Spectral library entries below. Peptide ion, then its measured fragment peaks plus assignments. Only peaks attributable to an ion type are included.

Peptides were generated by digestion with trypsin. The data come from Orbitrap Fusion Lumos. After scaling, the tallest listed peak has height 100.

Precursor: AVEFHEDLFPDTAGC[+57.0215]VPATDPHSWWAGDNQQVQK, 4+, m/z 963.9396
> 1088.503 <100.0> "b9"
> 1680.784 <64.7> "y14"
> 941.435 <60.3> "b8"
> 2064.948 <57.3> "y18"
> 385.171 <37.6> "int. PDTA"
> 828.350 <33.5> "b7"
> 296.123 <26.2> "int. PDT-18"
> 987.482 <21.7> "y9"
> 235.119 <20.4> "int. PH"
> 1173.560 <19.9> "y10"
> 314.134 <19.8> "int. PDT"
> 1060.504 <19.7> "a9"
> 916.446 <19.7> "y8"
> 213.087 <18.2> "int. PD"
> 1446.675 <15.7> "y12"
> 744.400 <14.6> "y6"
> 913.442 <14.5> "a8"
> 1359.637 <12.2> "y11"
> 1662.766 <11.8> "y14-18"
> 2046.937 <11.2> "y18-18"
> 120.081 <11.0> "immonium F"
> 258.144 <10.9> "y2-17"
> 275.171 <9.4> "y2"
> 1583.729 <9.3> "y13"
> 374.239 <8.9> "y3"
> 169.097 <7.9> "int. PA"
> 619.283 <7.8> "int. PATDPH"
> 218.059 <6.8> "int. GC[+57.0215]"
> 1300.584 <6.8> "b11"
> 442.192 <6.8> "int. PDTAG"
> 257.161 <6.5> "y2-18"
> 602.221 <6.1> "int. PDTAGC[+57.0215]"
> 1070.497 <5.9> "b9-18"
> 133.043 <5.9> "immonium C(cam)"
> 765.342 <5.9> "b14^2"
> 110.071 <5.8> "immonium H"
> 141.102 <5.3> "int. PA-28"
> 694.307 <5.3> "int. PHSWW"
> 502.299 <5.2> "y4"
> 143.118 <4.9> "a2"
> 270.144 <4.7> "int. PAT"
Assignment confidence: 0.99

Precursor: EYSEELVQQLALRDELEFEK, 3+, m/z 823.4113
> 265.118 <100.0> "a2"
> 1717.909 <78.2> "y14"
> 1618.839 <76.5> "y13"
> 1830.991 <69.8> "y15"
> 2176.108 <64.2> "y18"
> 1960.032 <44.0> "y16"
> 346.124 <39.1> "int. SEE"
> 1490.782 <36.8> "y12"
> 423.223 <34.1> "y3"
> 1249.641 <33.6> "y10"
> 217.081 <31.1> "int. SE"
> 1601.823 <30.2> "y13-17"
> 136.076 <30.2> "immonium Y"
> 147.113 <27.1> "y1"
> 362.135 <22.9> "b3-18"
> 1178.605 <20.3> "y9"
> 199.071 <20.2> "int. SE-18"
> 258.144 <19.3> "y2-18"
> 275.102 <17.4> "b2-18"
> 2089.082 <16.1> "y17"
> 276.155 <16.0> "y2"
> 259.091 <14.8> "int. EE"
> 102.055 <14.4> "a1"
> 129.102 <14.1> "y1-18"
> 459.207 <13.7> "int. SEEL"
> 120.081 <12.9> "immonium F"
> 293.113 <12.9> "b2"
> 328.112 <12.5> "int. SEE-18"
> 620.217 <12.4> "b5-18"
> 552.265 <11.9> "y4"
> 130.086 <11.6> "y1-17"
> 243.133 <11.0> "int. EL"
> 189.087 <10.4> "int. SE-28"
> 491.177 <9.5> "b4-18"
> 1065.509 <9.5> "y8"
> 1362.714 <9.4> "y11"
> 794.389 <8.7> "y6"
> 228.135 <7.3> "int. VQ"
> 2159.076 <7.1> "y18-17"
> 800.922 <6.2> "y13-18^2"
Assignment confidence: 0.99

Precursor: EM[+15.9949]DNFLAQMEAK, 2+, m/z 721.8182
> 677.327 <100.0> "y6"
> 790.411 <73.1> "y7"
> 259.074 <56.6> "b2-18"
> 635.211 <55.4> "b5-18"
> 478.234 <39.4> "y4"
> 218.149 <34.4> "y2"
> 937.484 <28.7> "y8"
> 488.139 <27.5> "b4-18"
> 606.291 <22.3> "y5"
> 329.181 <19.3> "y3-18"
> 147.112 <18.8> "y1"
> 347.191 <17.6> "y3"
> 129.102 <17.6> "y1-18"
> 589.267 <16.4> "y5-17"
> 1166.539 <15.3> "y10"
> 374.100 <15.1> "b3-18"
> 1051.517 <13.5> "y9"
> 200.102 <13.0> "int. AQ"
> 213.086 <13.0> "b2-64"
> 277.085 <9.4> "b2"
> 332.126 <9.3> "int. MEA"
> 230.077 <9.0> "int. DN"
> 588.276 <8.3> "y5-18"
> 130.086 <8.3> "y1-17"
> 102.055 <7.8> "a1"
> 120.081 <7.4> "immonium F"
> 389.148 <5.8> "int. QME"
> 460.185 <5.6> "int. AQME"
> 261.091 <4.9> "int. ME"
> 920.461 <4.8> "y8-17"
> 773.379 <4.7> "y7-17"
> 101.071 <4.7> "immonium Q"
> 653.228 <4.7> "b5"
Assignment confidence: 0.99

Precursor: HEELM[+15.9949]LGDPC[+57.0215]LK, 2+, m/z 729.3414
> 517.279 <100.0> "y4"
> 110.071 <37.3> "immonium H"
> 267.108 <35.0> "b2"
> 941.401 <29.3> "b8"
> 258.090 <24.7> "int. PC[+57.0215]"
> 877.403 <23.3> "b8-64"
> 378.139 <16.7> "b3-18"
> 396.150 <16.5> "b3"
> 656.274 <15.4> "b5"
> 239.113 <14.1> "a2"
> 371.172 <13.4> "int. PC[+57.0215]L"
> 509.233 <12.8> "b4"
> 260.197 <10.4> "y2"
> 420.226 <10.1> "y3"
> 1127.574 <9.4> "y10-64"
> 249.098 <8.9> "b2-18"
> 147.112 <8.7> "y1"
> 592.273 <8.6> "b5-64"
> 129.102 <8.3> "y1-18"
> 689.326 <7.2> "y6"
> 230.093 <6.8> "int. PC[+57.0215]-28"
> 885.446 <6.5> "y8-64"
> 1256.607 <6.5> "y11-64"
> 130.086 <5.8> "y1-17"
> 802.412 <5.7> "y7"
> 1191.570 <5.7> "y10"
> 769.352 <5.6> "b6"
> 741.356 <3.6> "a6"
> 705.350 <3.5> "b6-64"
> 171.112 <3.3> "int. LG"
> 481.238 <2.5> "a4"
> 286.139 <2.4> "int. LGD"
> 632.299 <2.0> "y5"
> 433.175 <1.8> "int. M[+15.9949]LGD"
Assignment confidence: 0.99

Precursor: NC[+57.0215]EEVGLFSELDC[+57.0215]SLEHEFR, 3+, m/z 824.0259
> 1192.502 <100.0> "y9"
> 1077.476 <88.5> "y8"
> 1521.665 <87.0> "y12"
> 1305.587 <71.8> "y10"
> 275.081 <65.7> "b2"
> 588.289 <60.5> "y4"
> 120.081 <50.1> "immonium F"
> 1668.729 <46.6> "y13"
> 1838.842 <43.9> "y15"
> 917.446 <36.6> "y7"
> 322.187 <36.2> "y2"
> 404.123 <29.2> "b3"
> 533.164 <25.9> "b4"
> 717.332 <25.4> "y5"
> 830.415 <23.5> "y6"
> 451.229 <21.8> "y3"
> 419.123 <20.1> "int. C[+57.0215]EE"
> 258.053 <17.2> "b2-17"
> 318.180 <16.8> "int. GLF"
> 1434.628 <14.5> "y11"
> 175.119 <13.8> "y1"
> 1937.910 <13.1> "y16"
> 387.097 <12.3> "b3-17"
> 290.079 <12.1> "int. C[+57.0215]E"
> 259.092 <11.9> "int. EE"
> 102.055 <10.5> "immonium E"
> 133.043 <9.7> "immonium C(cam)"
> 1503.652 <9.4> "y12-18"
> 143.118 <9.0> "int. GL-28"
> 247.085 <8.7> "a2"
> 270.181 <8.1> "int. VGL"
> 346.139 <7.9> "int. FSE-18"
> 516.140 <7.4> "b4-17"
> 235.107 <7.0> "int. FS"
> 364.150 <6.7> "int. FSE"
> 891.411 <6.6> "y14^2"
> 171.112 <5.8> "int. GL"
Assignment confidence: 0.99